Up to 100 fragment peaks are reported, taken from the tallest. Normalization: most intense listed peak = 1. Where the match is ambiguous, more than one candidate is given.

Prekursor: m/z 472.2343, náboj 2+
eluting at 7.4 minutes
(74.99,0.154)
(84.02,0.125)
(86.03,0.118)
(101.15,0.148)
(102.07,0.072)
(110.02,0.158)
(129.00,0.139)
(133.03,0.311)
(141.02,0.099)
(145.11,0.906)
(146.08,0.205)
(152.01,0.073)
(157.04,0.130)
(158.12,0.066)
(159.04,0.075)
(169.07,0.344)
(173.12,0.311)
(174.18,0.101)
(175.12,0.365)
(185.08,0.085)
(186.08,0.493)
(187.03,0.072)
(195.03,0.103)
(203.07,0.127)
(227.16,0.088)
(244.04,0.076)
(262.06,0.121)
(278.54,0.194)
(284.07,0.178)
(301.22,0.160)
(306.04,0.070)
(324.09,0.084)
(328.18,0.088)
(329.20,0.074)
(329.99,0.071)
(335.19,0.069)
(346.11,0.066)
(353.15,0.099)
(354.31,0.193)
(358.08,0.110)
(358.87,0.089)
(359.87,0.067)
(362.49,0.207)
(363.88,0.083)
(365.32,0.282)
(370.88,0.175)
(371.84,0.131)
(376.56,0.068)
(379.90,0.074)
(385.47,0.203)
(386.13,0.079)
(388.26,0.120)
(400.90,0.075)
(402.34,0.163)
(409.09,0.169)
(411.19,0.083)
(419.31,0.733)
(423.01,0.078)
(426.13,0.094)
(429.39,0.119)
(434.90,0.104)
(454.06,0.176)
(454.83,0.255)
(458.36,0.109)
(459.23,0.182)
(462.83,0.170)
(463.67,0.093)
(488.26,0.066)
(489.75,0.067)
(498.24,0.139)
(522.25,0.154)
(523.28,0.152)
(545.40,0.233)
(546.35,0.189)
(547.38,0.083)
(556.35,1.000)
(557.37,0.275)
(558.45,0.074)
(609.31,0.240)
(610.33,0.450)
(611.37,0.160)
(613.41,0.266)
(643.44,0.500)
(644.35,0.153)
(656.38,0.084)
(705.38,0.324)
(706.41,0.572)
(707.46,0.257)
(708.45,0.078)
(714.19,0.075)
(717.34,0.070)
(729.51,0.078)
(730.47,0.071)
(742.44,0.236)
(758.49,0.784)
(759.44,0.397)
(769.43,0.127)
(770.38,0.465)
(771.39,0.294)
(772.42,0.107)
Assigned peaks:
175.12,y1
459.23,y4
556.35,y5
643.44,y6
758.49,y7
379.90,y7++
186.08,b2
301.22,b3
769.43,b8
169.07,b2-NH3
284.07,b3-NH3
388.26,y3 or b4
557.37,y5 iso1
644.35,y6 iso1
759.44,y7 iso1
Rank 1: GQDSPANVR
Confidence: almost certain
Runners-up: -
Precursor error: +2.3 ppm | Bond coverage: 5 of 8 | Observed mass: 942.454 Da | Order taken from the database: G1-Q2, A6-V8

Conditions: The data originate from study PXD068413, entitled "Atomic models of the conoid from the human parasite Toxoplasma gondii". The sample originates from Toxoplasma gondii. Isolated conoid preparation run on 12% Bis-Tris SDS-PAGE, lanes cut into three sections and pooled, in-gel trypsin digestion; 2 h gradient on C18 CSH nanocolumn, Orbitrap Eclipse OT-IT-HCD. Digestion was done with trypsin. Spectra from Orbitrap Eclipse. MS2 resolution: low (0.5 m/z tolerance).